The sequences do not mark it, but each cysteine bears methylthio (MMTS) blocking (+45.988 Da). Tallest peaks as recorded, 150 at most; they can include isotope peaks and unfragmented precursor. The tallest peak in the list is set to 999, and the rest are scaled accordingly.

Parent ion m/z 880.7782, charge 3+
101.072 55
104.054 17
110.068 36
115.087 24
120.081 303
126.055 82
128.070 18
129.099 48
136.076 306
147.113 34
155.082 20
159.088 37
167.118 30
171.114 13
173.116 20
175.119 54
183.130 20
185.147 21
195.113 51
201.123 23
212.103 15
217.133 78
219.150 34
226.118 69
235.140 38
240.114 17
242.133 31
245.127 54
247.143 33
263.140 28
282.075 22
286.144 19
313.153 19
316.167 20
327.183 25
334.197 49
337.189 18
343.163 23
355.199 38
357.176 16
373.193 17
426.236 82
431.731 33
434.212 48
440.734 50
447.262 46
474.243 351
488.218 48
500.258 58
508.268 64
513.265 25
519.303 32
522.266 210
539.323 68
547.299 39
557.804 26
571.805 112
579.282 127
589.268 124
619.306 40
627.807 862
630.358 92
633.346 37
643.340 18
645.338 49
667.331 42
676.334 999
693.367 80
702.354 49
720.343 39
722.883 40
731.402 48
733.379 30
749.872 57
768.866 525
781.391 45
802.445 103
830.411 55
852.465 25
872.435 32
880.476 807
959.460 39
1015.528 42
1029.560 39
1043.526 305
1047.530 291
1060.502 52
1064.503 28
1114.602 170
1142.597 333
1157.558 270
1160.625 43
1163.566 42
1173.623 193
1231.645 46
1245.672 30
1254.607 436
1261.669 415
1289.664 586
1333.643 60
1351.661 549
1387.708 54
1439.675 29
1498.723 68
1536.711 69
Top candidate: ASNARPPSVYVFPPPTEQLN(deam)GNQR [high]
Chemical formula: C116H178N34O37
Error: +1.3 ppm
Explained intensity: 65%
Neutral mass: 2639.313 Da
Order not fixed by the main ion series: A1-R5, P6-S8, G21-Q23
Interpreted peaks: 101.072 imm(Q), 120.081 imm(F), 136.076 imm(Y), 167.118 int. PP-CO, 175.119 y1, 195.113 int. PP, 219.150 int. VF-CO, 245.127 a3, 247.143 int. VF, 263.140 int. VY, 343.163 y6-NH3++, 357.176 int. QLN(deam), 431.731 b9-H2O++, 440.734 b9++, 474.243 y4, 500.258 b5, 513.265 b10-H2O++, 522.266 b10++, 571.805 b11++, 579.282 y10++, 589.268 y5, 627.807 y11++, 645.338 b12++, 667.331 y12-H2O++, 676.334 y12++, 702.354 y6, 733.379 b14-H2O++, 749.872 y13++, 781.391 b8, 830.411 y7, 959.460 y8, 1015.528 a10, 1043.526 b10, 1060.502 y9, 1114.602 a11, 1142.597 b11, 1157.558 y10, 1254.607 y11, 1261.669 a12, 1289.664 b12, 1333.643 y12-H2O, 1351.661 y12, 1498.723 y13

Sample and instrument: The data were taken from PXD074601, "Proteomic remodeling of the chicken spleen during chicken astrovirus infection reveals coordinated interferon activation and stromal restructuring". Taxon: Gallus gallus. Conditions of this sample: strain: specific-pathogen-free White Leghorn; material: spleen; time: 4 days post-infection. Protein digestion was performed with trypsin. Note that the instrument was Q Exactive.